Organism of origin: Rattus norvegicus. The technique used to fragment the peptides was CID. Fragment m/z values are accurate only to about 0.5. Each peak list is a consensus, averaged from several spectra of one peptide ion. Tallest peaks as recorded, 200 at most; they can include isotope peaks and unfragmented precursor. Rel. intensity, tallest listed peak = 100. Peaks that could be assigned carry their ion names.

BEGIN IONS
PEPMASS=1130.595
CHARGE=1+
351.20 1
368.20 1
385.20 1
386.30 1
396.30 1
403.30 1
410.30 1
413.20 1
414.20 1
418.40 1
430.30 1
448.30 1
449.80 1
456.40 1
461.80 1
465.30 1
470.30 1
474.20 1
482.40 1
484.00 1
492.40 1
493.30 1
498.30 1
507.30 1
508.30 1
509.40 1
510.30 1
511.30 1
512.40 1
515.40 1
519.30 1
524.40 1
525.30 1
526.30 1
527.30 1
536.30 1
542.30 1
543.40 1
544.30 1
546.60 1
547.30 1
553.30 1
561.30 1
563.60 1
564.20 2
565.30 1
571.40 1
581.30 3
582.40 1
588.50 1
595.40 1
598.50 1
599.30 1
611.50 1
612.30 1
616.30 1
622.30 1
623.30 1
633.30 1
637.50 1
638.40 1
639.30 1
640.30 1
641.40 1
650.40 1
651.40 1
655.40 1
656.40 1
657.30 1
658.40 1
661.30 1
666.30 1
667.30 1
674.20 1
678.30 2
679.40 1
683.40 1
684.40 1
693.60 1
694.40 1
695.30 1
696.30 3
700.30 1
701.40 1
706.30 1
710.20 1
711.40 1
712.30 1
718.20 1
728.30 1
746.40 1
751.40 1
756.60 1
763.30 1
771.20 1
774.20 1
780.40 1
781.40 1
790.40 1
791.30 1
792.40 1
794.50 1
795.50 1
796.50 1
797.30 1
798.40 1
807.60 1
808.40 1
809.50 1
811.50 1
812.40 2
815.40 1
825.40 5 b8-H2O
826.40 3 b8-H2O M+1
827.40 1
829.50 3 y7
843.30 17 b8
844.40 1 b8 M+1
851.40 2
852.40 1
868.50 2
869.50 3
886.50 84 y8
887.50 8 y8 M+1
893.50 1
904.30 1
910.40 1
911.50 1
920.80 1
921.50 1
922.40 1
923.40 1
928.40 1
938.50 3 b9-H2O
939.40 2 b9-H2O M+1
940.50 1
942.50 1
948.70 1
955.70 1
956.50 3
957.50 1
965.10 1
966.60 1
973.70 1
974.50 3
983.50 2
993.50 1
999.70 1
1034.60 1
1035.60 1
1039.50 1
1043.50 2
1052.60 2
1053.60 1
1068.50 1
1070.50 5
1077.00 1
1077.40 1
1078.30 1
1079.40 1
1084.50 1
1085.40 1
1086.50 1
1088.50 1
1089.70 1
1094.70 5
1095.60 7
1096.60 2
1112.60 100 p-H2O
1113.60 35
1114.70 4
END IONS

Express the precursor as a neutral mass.
1129.588 Da, i.e. (m/z − 1.00728) × 1.

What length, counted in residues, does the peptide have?
The peptide is 10 residues long.

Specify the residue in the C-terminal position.
The residue is arginine (R).

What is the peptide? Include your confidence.
FPGQLNADLR 99%

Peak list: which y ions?
y7 and y8.